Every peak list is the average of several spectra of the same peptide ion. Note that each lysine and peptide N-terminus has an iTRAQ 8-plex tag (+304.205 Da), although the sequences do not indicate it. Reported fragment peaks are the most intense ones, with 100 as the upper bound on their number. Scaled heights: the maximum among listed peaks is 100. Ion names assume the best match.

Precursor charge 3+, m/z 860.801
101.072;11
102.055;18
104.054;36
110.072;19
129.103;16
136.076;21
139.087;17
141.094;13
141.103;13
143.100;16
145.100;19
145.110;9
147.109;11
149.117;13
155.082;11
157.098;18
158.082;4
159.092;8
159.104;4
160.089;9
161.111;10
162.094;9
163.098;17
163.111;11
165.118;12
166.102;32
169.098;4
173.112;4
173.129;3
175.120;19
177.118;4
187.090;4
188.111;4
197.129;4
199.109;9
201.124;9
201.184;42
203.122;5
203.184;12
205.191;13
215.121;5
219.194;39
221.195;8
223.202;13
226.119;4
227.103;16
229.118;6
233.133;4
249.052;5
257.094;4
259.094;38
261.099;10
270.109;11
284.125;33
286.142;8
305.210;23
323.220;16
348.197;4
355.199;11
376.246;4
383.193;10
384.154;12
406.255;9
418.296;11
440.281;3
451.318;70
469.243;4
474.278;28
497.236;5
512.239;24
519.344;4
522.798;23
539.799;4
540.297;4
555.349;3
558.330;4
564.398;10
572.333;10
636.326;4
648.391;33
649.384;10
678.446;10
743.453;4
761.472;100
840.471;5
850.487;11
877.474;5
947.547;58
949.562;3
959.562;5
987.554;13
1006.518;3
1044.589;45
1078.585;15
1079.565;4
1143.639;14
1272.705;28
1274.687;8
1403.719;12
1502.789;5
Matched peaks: y1 +K at 451.318, y2 +I at 564.398, y3 +N at 678.446, y5 +GD at 850.487, y6 +P at 947.547, y6(2+) at 474.278, y7 +M at 1078.585, y7(2+) at 539.799, b1 +T at 406.255, b2 +I at 519.344, b3 +E at 648.391, b4 +L at 761.472, b6 +PE at 987.554, b7 +G at 1044.589, b8 +V at 1143.639, b9 +E at 1272.705, b10 +M at 1403.719, b11 +V at 1502.789, y17-NH3(2+) at 1079.565, b4-H2O at 743.453, a6 at 959.562, int PGD at 270.109, int PEG at 284.125, int EGV at 286.142, int PEGV at 383.193, int PGDN at 384.154, int PGDNI at 497.236, int PEGVE at 512.239, E immonium at 102.055, M immonium at 104.054, tag ion at 305.210, y7(2+) isotope at 540.297, b3 isotope at 649.384
Candidate sequences:
  TIELPEGVEMVMPGDNIK (0.99)
PTMs: only the fixed ones
Chemical formula: C99[13C]14H190N26[15N]2O35S2
Calculated mass: 2579.3800 Da
Share of listed intensity explained: 48%
Bonds covered: 15 of 17
Stretches of unproven order: P5-E6, G14-D15

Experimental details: The sample comes from Escherichia coli. The spectra were recorded with HCD fragmentation.